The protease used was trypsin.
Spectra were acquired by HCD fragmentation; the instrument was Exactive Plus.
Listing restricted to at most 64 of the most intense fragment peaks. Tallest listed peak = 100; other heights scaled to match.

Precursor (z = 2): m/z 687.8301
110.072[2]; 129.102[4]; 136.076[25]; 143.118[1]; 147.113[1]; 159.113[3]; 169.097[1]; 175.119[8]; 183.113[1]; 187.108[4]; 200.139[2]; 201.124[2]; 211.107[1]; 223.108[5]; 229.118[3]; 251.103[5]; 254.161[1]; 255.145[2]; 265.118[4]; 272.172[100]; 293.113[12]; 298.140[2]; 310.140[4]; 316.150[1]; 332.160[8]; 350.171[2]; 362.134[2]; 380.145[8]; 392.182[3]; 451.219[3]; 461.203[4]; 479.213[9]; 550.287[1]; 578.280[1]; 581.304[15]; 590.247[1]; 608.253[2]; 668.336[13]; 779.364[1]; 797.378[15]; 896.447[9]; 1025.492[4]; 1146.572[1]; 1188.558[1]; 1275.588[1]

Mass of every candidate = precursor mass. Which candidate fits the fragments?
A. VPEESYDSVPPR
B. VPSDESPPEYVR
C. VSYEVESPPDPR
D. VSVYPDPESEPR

Answer: C (VSYEVESPPDPR). b and y ions that find a matching peak: 3 for A, 2 for B, 13 for C and 5 for D.

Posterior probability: 0.99
Annotation: 136.076 -> immonium Y, 159.113 -> a2, 169.097 -> b2-H2O, 175.119 -> y1, 187.108 -> b2, 201.124 -> internal EV-CO, 211.107 -> internal EV-H2O, 223.108 -> internal SY-CO, 229.118 -> internal EV, 251.103 -> internal SY, 254.161 -> y2-H2O, 255.145 -> y2-NH3, 265.118 -> internal YE-CO, 272.172 -> y2, 293.113 -> internal YE, 298.140 -> internal VES-H2O, 310.140 -> internal PPD, 316.150 -> internal VES, 332.160 -> b3-H2O, 350.171 -> b3, 362.134 -> internal SYE-H2O, 380.145 -> internal SYE, 392.182 -> internal YEV, 451.219 -> a4, 461.203 -> b4-H2O, 479.213 -> b4, 550.287 -> a5, 578.280 -> b5, 581.304 -> y5, 668.336 -> y6, 779.364 -> y7-H2O, 797.378 -> y7, 896.447 -> y8, 1025.492 -> y9, 1188.558 -> y10, 1275.588 -> y11